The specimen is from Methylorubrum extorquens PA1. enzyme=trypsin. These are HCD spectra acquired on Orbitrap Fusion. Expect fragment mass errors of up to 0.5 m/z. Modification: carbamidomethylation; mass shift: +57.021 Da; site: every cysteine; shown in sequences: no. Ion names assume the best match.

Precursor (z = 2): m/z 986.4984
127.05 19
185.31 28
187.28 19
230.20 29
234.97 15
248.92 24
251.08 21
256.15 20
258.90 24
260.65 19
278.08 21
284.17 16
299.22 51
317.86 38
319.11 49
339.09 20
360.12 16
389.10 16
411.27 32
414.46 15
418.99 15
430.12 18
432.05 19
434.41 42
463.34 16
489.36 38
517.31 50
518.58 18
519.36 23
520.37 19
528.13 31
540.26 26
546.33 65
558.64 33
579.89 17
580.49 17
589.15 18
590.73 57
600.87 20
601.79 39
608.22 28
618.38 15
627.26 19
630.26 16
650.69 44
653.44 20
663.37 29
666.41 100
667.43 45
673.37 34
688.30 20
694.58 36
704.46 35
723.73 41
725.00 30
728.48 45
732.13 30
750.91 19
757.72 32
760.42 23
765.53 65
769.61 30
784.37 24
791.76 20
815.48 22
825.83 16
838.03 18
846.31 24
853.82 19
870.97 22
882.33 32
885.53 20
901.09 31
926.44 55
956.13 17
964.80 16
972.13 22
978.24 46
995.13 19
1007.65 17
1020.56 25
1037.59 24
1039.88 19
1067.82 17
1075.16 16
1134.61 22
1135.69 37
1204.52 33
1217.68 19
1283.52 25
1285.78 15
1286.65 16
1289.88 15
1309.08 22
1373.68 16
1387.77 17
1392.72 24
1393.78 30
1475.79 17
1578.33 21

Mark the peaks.
185.31	b(2)
299.22	b(3)
319.11	y(3)
432.05	y(4)
519.36	y(5)
546.33	b(5)-NH3
663.37	a(6)
666.41	y(6)
667.43	y(6) 13C
673.37	b(6)-H2O
765.53	y(7)
1020.56	y(10)
1134.61	y(12)
1392.72	y(14)-NH3

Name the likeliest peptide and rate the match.
LANYTQM[+15.9949]GGGVVVFSLDGK, confident, 99%

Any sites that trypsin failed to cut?
There are none.

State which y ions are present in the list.
y3, y4, y5, y6, y7, y10 and y12.

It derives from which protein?
Methanol dehydrogenase, alpha subunit (mxaF, A0A1P8QPB7), residues 592 to 610 (shared; other genes: 1).

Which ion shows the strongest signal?
It is y(6) at m/z 666.41: the last 6 residues (FSLDGK), charge 1+.